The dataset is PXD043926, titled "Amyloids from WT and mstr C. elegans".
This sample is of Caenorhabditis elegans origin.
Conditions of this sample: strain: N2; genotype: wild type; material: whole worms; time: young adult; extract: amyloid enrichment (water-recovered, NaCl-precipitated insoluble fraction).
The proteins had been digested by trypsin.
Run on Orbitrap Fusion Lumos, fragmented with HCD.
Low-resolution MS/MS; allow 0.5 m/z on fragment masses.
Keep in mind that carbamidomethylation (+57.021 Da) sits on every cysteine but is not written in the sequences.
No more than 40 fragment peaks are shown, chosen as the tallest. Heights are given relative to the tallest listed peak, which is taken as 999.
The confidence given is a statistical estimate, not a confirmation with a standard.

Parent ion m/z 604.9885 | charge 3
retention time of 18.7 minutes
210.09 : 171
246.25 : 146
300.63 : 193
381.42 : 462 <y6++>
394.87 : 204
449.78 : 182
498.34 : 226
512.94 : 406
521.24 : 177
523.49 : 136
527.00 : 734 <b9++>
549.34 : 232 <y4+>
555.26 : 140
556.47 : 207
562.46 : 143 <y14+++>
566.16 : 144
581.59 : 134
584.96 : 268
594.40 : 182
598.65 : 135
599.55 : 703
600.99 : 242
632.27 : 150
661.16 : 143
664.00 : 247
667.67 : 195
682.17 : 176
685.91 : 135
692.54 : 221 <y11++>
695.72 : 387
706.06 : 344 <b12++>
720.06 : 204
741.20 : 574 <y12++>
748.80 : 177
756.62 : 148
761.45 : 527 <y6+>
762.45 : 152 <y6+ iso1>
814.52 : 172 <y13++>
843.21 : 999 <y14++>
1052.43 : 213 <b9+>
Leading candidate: KGFPN[Deamidated]RTLHPDFVQR
Est. probability: 55%
Also possible: KGFPNR[Deamidated]TLHPDFVQR (40%)
Too few site-determining ions to place the modification firmly.
Neutral mass: 1811.944 Da